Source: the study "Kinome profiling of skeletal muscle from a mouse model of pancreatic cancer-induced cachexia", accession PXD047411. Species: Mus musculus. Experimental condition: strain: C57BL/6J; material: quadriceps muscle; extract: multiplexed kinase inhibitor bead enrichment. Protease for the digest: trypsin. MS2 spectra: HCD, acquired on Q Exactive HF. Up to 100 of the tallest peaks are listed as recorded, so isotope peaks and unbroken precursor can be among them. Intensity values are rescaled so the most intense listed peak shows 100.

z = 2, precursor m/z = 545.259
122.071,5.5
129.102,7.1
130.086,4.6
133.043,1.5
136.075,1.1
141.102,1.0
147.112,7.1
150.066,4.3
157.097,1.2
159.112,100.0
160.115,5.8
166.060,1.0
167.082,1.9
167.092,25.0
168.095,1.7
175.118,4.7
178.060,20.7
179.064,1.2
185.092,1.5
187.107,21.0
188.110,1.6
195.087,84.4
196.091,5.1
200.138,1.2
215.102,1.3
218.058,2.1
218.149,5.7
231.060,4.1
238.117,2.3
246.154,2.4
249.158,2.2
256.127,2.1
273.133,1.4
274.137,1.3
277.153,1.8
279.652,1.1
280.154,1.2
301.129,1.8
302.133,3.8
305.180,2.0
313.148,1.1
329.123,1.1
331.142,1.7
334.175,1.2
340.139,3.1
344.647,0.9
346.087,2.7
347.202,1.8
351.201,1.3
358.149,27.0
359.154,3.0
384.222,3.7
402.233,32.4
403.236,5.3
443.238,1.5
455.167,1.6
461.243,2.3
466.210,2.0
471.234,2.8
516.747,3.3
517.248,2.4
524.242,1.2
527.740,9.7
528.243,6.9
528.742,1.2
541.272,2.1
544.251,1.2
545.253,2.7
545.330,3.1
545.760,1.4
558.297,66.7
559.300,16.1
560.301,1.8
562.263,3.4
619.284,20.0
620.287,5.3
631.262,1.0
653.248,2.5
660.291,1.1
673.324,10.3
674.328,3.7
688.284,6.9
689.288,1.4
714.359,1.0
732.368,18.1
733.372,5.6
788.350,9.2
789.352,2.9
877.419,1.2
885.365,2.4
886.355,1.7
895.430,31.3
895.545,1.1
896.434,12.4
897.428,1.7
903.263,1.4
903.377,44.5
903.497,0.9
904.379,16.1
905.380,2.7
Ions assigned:
- 129.10: y(1)-H2O
- 130.09: y(1)-NH3
- 133.04: immonium C(cam)
- 136.08: immonium Y
- 147.11: y(1)
- 157.10: internal PS-CO
- 167.08: internal PS-H2O
- 167.09: a(2)
- 168.10: a(2) 13C
- 185.09: internal PS
- 195.09: b(2)
- 196.09: b(2) 13C
- 200.14: y(2)-H2O
- 218.06: internal GC(cam)
- 218.15: y(2)
- 238.12: internal PSA-H2O
- 249.16: internal YI-CO
- 256.13: internal PSA
- 273.13: internal HY-CO
- 277.15: internal YI
- 301.13: internal HY
- 305.18: y(3)
- 331.14: internal IGC(cam)
- 334.18: internal YIG
- 340.14: b(3)-H2O
- 344.65: b(6)^2
- 358.15: b(3)
- 359.15: b(3) 13C
- 384.22: y(4)-H2O
- 402.23: y(4)
- 403.24: y(4) 13C
- 443.24: a(4)
- 471.23: b(4)
- 516.75: y(9)^2
- 517.25: y(9)^2 13C
- 562.26: y(5)
- 619.28: y(6)
- 620.29: y(6) 13C
- 660.29: a(6)
- 688.28: b(6)
- 689.29: b(6) 13C
- 714.36: y(7)-H2O
- 732.37: y(7)
- 733.37: y(7) 13C
- 877.42: y(8)-H2O
- 895.43: y(8)
- 896.43: y(8) 13C
Call: GHYIGC(cam)PSAK, confident, 99%
Chemical formula: C47H72N14O14S
Calculated monoisotopic mass: 1088.5073 Da
Share of listed intensity explained: 47%
Bonds covered: 9 of 9
Precursor neutral mass: 1088.503 Da
Probable second peptide in the scan: SVDDDPNTAR, charge 2, m/z 545.24; its peaks: y(1) 175.12, b(2) 187.11, y(2) 246.15, b(3) 302.13, y(3) 347.20, y(4) 461.24, y(5) 558.30, y(6) 673.32, y(7) 788.35, y(8) 903.38